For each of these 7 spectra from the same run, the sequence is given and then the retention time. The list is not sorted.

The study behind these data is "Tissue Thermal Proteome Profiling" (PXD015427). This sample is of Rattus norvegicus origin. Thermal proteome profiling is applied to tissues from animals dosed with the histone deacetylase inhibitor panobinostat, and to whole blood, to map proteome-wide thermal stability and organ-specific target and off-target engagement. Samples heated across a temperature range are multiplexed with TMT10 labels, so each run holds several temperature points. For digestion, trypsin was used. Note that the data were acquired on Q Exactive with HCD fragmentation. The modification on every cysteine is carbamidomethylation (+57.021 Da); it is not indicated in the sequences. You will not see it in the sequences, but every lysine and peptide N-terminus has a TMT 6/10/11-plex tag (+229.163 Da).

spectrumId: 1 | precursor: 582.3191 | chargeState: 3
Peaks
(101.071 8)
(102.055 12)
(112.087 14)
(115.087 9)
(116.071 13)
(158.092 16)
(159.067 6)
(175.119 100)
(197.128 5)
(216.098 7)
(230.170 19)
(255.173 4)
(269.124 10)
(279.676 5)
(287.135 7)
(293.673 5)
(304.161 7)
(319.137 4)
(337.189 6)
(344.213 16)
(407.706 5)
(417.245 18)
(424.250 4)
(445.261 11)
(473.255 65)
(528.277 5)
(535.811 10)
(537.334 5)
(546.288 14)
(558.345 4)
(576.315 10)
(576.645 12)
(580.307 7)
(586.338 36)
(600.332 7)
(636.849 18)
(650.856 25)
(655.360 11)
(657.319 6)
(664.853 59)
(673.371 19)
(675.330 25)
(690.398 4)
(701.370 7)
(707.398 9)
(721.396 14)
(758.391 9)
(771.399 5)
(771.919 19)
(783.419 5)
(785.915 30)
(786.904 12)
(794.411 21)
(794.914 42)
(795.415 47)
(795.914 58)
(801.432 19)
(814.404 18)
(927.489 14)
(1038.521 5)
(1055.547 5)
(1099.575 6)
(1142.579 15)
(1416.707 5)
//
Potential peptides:
- NEISQLREEIER [secure]
What each peak is: {"y1": 175.119, "y2": 304.161, "y3": 417.245, "y4": 546.288, "y5": 675.330, "y9²⁺": 580.307, "y10²⁺": 636.849, "y11²⁺": 701.370, "b1": 344.213, "b2": 473.255, "b3": 586.338, "b4": 673.371, "b5": 801.432, "b7²⁺": 535.811, "b8²⁺": 600.332, "b9²⁺": 664.853, "b10²⁺": 721.396, "b11²⁺": 785.915, "y1-NH3": 158.092, "y2-NH3": 287.135, "y4-H2O": 528.277, "y5-H2O": 657.319, "y6-NH3": 814.404, "y6-NH3²⁺": 407.706, "y7-NH3": 927.489, "y8-NH3": 1055.547, "y9-NH3": 1142.579, "b4-H2O": 655.360, "b5-H2O": 783.419, "a2": 445.261, "a3": 558.345, "precursor-H2O³⁺": 576.315, "precursor-NH3³⁺": 576.645, "internal-SQ": 216.098, "imm(Q)": 101.071, "imm(E)": 102.055, "imm(R-NH3)": 112.087, "cleaved tag": 230.170}
Elution time: 42.5 minutes

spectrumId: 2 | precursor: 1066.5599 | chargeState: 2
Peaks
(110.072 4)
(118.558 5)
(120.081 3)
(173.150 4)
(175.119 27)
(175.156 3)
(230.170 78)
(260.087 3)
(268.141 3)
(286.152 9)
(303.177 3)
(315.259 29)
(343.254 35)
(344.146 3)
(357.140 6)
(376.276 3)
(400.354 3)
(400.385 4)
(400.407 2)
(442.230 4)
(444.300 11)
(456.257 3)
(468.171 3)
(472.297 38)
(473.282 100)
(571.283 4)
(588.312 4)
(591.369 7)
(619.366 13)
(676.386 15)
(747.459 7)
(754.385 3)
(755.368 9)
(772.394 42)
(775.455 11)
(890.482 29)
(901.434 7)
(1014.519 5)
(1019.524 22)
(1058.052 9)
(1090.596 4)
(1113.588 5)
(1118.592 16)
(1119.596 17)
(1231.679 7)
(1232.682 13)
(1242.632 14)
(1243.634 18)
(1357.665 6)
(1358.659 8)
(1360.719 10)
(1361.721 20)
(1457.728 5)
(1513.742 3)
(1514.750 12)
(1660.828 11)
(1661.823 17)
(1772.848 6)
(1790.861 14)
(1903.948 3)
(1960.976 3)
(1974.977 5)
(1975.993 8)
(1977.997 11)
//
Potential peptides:
- IEFGVDEVIEPSDGLQR [secure]
What each peak is: {"y1": 175.119, "y2": 303.177, "y4": 473.282, "y5": 588.312, "y7": 772.394, "y8": 901.434, "y9": 1014.519, "y10": 1113.588, "y11": 1242.632, "y12": 1357.665, "y14": 1513.742, "y15": 1660.828, "b1": 343.254, "b2": 472.297, "b3": 619.366, "b4": 676.386, "b5": 775.455, "b6": 890.482, "b7": 1019.524, "b8": 1118.592, "b9": 1231.679, "b10": 1360.719, "y2-NH3": 286.152, "y4-NH3": 456.257, "y5-NH3": 571.283, "y7-H2O": 754.385, "y7-NH3": 755.368, "y16-NH3": 1772.848, "a1": 315.259, "a2": 444.300, "a3": 591.369, "a5": 747.459, "a8": 1090.596, "precursor-NH3²⁺": 1058.052, "internal-SDG": 260.087, "internal-VDE": 344.146, "internal-PSDG": 357.140, "imm(F)": 120.081, "cleaved tag": 230.170, "b8 iso1": 1119.596, "y11 iso1": 1243.634, "y12 iso1": 1358.659, "y15 iso1": 1661.823}
Elution time: 58.0 minutes

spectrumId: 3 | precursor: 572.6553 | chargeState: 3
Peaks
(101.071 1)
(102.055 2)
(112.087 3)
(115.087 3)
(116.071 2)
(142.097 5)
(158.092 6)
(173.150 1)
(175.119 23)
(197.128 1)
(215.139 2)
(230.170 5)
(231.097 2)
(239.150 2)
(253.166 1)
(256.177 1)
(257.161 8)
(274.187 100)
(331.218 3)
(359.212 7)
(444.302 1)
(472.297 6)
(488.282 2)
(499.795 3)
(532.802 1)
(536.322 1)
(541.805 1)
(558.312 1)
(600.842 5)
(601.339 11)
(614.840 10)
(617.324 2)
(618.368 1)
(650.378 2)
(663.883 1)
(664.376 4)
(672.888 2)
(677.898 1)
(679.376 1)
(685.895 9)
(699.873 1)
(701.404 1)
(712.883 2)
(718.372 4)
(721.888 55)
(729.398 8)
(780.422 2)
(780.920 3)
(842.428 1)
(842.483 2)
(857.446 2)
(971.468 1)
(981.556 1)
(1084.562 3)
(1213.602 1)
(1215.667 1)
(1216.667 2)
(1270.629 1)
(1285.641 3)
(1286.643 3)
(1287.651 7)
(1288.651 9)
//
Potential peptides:
- ELEQLRTEVDVR [secure]
What each peak is: {"y1": 175.119, "y2": 274.187, "y4": 488.282, "y5": 617.324, "y6": 718.372, "y9²⁺": 558.312, "y11²⁺": 679.376, "b1": 359.212, "b2": 472.297, "b3": 601.339, "b4": 729.398, "b5": 842.483, "b6²⁺": 499.795, "b8²⁺": 614.840, "b9²⁺": 664.376, "b10²⁺": 721.888, "y1-NH3": 158.092, "y2-H2O": 256.177, "y2-NH3": 257.161, "y7-NH3": 857.446, "b6-NH3": 981.556, "b7-NH3²⁺": 541.805, "b10-H2O²⁺": 712.883, "a1": 331.218, "a2": 444.302, "a4": 701.404, "internal-TE": 231.097, "imm(Q)": 101.071, "imm(E)": 102.055, "imm(R-NH3)": 112.087, "cleaved tag": 230.170}
Elution time: 40.9 minutes

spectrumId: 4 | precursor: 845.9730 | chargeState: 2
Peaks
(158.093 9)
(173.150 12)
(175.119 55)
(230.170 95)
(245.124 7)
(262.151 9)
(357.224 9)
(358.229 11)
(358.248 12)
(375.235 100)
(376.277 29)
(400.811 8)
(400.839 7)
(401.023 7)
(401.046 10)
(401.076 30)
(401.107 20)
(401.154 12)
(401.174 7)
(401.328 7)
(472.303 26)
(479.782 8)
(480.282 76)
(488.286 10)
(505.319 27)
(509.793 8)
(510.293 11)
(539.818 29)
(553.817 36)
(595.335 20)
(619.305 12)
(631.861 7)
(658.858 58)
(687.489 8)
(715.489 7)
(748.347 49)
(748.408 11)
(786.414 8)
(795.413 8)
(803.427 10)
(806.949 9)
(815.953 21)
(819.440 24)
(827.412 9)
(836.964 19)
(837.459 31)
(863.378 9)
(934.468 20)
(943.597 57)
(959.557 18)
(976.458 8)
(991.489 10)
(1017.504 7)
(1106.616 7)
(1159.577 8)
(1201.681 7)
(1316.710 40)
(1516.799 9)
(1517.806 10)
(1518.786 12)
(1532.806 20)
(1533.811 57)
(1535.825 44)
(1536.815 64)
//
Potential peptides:
- QKIDEEDLSR [secure]
What each peak is: {"y1": 175.119, "y2": 262.151, "y3": 375.235, "y5": 619.305, "y6": 748.347, "y7": 863.378, "y8": 976.458, "b1": 358.229, "b2": 715.489, "b4": 943.597, "b6": 1201.681, "b7": 1316.710, "b7²⁺": 658.858, "y1-NH3": 158.093, "y2-NH3": 245.124, "y3-H2O": 357.224, "a2": 687.489, "precursor-H2O²⁺": 836.964, "precursor-NH3²⁺": 837.459, "cleaved tag": 230.170}
Elution time: 28.8 minutes

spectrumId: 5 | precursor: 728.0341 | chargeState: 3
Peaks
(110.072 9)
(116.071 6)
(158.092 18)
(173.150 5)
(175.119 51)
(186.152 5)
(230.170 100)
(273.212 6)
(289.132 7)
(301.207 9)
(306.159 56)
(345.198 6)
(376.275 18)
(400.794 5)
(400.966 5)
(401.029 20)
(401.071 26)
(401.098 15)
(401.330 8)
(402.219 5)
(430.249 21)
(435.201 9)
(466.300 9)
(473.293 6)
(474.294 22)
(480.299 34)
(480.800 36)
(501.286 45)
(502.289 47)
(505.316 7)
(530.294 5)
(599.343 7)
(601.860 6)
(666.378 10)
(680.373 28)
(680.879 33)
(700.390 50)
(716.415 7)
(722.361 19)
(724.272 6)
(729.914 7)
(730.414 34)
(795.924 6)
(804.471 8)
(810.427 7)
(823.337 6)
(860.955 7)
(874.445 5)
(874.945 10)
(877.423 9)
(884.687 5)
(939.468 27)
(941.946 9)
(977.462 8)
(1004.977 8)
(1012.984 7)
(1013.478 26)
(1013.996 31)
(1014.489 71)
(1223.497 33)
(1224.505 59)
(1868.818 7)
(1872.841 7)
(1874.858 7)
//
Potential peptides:
- AEATKPSSEVCEEMR [secure]
What each peak is: {"y1": 175.119, "y2": 306.159, "y3": 435.201, "y5": 724.272, "y6": 823.337, "y10": 1223.497, "b1": 301.207, "b2": 430.249, "b3": 501.286, "b5²⁺": 480.299, "b9²⁺": 680.373, "b10²⁺": 729.914, "b12²⁺": 874.445, "y1-NH3": 158.092, "y2-NH3": 289.132, "a1": 273.212, "a3": 473.293, "precursor-NH3³⁺": 722.361, "cleaved tag": 230.170, "b5²⁺ iso1": 480.800, "b9²⁺ iso1": 680.879, "b12²⁺ iso1": 874.945}
Elution time: 29.7 minutes

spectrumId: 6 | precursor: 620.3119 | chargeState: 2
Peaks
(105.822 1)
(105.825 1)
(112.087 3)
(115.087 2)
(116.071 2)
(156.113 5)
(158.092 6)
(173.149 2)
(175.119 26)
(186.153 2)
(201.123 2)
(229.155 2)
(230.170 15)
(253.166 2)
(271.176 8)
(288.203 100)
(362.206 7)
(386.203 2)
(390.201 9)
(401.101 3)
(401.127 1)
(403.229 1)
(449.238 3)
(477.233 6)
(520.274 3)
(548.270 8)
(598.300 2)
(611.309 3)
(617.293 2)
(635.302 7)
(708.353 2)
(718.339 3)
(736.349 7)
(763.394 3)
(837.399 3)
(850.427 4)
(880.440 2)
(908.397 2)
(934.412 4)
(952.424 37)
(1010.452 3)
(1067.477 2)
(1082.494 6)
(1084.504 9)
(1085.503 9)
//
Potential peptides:
- CSASTTDLR [secure]
What each peak is: {"y1": 175.119, "y2": 288.203, "y3": 403.229, "y7": 763.394, "y8": 850.427, "b1": 390.201, "b2": 477.233, "b3": 548.270, "b4": 635.302, "b5": 736.349, "b6": 837.399, "b7": 952.424, "y1-NH3": 158.092, "y2-NH3": 271.176, "y3-NH3": 386.203, "b4-H2O": 617.293, "b5-H2O": 718.339, "b7-H2O": 934.412, "a1": 362.206, "a2": 449.238, "a3": 520.274, "a5": 708.353, "precursor-H2O²⁺": 611.309, "imm(R-NH3)": 112.087, "cleaved tag": 230.170}
Elution time: 21.0 minutes

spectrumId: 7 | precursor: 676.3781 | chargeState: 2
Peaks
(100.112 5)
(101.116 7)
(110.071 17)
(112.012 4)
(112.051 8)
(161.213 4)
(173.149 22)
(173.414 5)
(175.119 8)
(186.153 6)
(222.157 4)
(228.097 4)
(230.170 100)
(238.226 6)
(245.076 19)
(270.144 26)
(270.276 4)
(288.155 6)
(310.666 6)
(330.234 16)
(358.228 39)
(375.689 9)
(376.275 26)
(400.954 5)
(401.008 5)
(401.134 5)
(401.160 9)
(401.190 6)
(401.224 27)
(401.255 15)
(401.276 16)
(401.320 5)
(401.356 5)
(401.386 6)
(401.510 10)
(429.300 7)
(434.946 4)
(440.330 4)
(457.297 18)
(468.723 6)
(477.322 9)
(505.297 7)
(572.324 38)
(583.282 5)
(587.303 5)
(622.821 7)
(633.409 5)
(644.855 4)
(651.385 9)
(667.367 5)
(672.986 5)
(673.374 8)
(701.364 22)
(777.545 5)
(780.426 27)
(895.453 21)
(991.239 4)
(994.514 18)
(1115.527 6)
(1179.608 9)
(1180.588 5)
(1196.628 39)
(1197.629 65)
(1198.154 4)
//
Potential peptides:
- QVDESSTK [secure]
What each peak is: {"y1": 376.275, "y2": 477.322, "y4": 651.385, "y5": 780.426, "y6": 895.453, "y7": 994.514, "b1": 358.228, "b2": 457.297, "b3": 572.324, "b4": 701.364, "a1": 330.234, "a2": 429.300, "a4": 673.374, "precursor-H2O²⁺": 667.367, "cleaved tag": 230.170}
Elution time: 20.7 minutes